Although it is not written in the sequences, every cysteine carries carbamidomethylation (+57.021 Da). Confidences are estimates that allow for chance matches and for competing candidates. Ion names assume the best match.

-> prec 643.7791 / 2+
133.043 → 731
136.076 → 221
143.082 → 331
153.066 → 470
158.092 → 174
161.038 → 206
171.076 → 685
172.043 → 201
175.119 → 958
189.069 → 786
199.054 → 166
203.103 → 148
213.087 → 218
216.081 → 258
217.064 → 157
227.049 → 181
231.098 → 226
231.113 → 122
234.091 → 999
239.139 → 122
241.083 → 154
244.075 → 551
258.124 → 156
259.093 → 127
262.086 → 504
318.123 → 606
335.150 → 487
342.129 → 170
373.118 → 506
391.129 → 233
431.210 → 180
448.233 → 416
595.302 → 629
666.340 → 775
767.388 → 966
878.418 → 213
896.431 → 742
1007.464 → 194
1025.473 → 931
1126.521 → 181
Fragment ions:
y1+ 175.119
y2+ 335.150
y3+ 448.233
y4+ 595.302
y5+ 666.340
y6+ 767.388
y7+ 896.431
y8+ 1025.473
y9+ 1126.521
b2+ 262.086
b3+ 391.129
y1-NH3+ 158.092
y2-NH3+ 318.123
y3-NH3+ 431.210
y7-H2O+ 878.418
y8-H2O+ 1007.464
b2-H2O+ 244.075
b3-H2O+ 373.118
a1+ 133.043
a2+ 234.091
int TE-CO 203.103
int TE-H2O 213.087
int TE 231.098
int EE-H2O 241.083
int EE 259.093
ID: CTEETAFICR (0.99)
Formula: C52H83N15O19S2 | Calculated monoisotopic mass: 1285.5431 Da | Cleavages seen: 9 of 9 | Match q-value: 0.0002 | Protein match: Plasminogen (PLG, A0A9L0SQ87) | Location: 120-129 | Organism: Equus caballus

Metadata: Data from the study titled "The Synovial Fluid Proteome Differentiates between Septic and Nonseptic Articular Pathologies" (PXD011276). The biological material was derived from Equus caballus. Recorded for this sample: material: synovial fluid; health: osteochondrosis; extract: ProteoMiner low-abundance protein enrichment, on-bead tryptic digest. Digestion enzyme: trypsin. Acquired on Q Exactive.